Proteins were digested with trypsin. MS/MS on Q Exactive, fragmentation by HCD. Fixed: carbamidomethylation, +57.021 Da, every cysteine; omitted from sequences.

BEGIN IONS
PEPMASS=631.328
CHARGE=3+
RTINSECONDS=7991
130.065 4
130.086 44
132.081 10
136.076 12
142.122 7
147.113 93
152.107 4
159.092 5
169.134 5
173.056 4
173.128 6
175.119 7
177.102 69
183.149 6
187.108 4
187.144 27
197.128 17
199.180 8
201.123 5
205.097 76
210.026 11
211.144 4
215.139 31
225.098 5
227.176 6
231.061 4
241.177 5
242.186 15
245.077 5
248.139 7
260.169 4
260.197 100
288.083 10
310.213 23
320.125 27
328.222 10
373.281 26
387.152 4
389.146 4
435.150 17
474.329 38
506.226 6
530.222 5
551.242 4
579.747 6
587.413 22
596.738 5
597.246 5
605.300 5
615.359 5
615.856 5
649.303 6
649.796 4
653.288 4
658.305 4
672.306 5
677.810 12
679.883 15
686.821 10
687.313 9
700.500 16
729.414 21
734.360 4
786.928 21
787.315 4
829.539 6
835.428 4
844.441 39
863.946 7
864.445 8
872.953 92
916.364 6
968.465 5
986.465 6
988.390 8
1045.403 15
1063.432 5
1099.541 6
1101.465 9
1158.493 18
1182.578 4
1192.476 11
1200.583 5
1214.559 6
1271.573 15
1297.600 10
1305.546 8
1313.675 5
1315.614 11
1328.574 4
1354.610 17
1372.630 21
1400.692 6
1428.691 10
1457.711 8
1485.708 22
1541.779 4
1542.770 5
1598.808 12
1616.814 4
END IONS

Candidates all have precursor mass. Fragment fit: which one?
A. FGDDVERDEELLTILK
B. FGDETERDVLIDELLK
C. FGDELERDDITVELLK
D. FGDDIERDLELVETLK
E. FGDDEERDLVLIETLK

Which one? A, FGDDVERDEELLTILK.

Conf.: 0.99
Peak labels:
- 130.086: y1-NH3
- 147.113: y1
- 173.056: GD internal
- 177.102: a2
- 187.144: y3^2+
- 197.128: LT-H2O internal
- 199.180: LL-CO internal
- 205.097: b2
- 215.139: LT internal
- 227.176: LL internal
- 231.061: DD internal
- 242.186: y2-H2O
- 245.077: DE internal
- 260.197: y2
- 288.083: GDD internal
- 310.213: LLT-H2O internal
- 320.125: b3
- 328.222: LLT internal
- 373.281: y3
- 387.152: GDDV internal
- 435.150: b4
- 474.329: y4
- 530.222: ERDE internal
- 587.413: y5
- 596.738: b10^2+
- 615.359: y10^2+
- 615.856: y10^2+ 13C
- 653.288: b11^2+
- 679.883: y11^2+
- 700.500: y6
- 729.414: y12^2+
- 786.928: y13^2+
- 829.539: y7
- 844.441: y14^2+
- 863.946: y15-H2O^2+
- 864.445: y15-H2O^2+ 13C
- 872.953: y15^2+
- 1063.432: b9
- 1192.476: b10